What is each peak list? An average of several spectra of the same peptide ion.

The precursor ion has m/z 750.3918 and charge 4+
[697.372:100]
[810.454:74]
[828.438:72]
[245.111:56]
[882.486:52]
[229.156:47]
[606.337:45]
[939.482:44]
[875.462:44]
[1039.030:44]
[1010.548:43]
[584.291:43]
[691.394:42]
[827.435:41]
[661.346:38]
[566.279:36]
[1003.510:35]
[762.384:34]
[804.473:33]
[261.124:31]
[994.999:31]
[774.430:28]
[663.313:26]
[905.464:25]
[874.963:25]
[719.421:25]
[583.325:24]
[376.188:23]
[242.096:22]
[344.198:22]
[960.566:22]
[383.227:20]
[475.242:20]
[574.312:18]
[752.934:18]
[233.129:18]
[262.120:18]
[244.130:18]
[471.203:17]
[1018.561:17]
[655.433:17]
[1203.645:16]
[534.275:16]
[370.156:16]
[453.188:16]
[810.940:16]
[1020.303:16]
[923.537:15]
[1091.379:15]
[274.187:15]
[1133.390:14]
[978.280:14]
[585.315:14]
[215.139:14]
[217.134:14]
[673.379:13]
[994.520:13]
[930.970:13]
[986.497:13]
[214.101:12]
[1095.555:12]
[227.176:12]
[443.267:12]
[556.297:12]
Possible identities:
1) HGIVLGNLVGLIDSDYQ[+0.9840]GQLMISVWNR, 50%
2) HGIVLGN[+0.9840]LVGLIDSDYQGQLMISVWNR, 35%
Organism: Escherichia coli
Assigned peaks, assuming the first: 475.242 y3 | 574.312 y4 | 661.346 y5 | 774.430 y6 | 905.464 y7 | 1018.561 y8 | 1203.645 y10 | 691.394 b7 | 804.473 b8 | 960.566 b10 | 556.297 y4-H2O | 673.379 b7-H2O | 443.267 b9-H2O^2 | 1039.030 b20-NH3^2

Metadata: Sample species: Escherichia coli. Fragmented by HCD.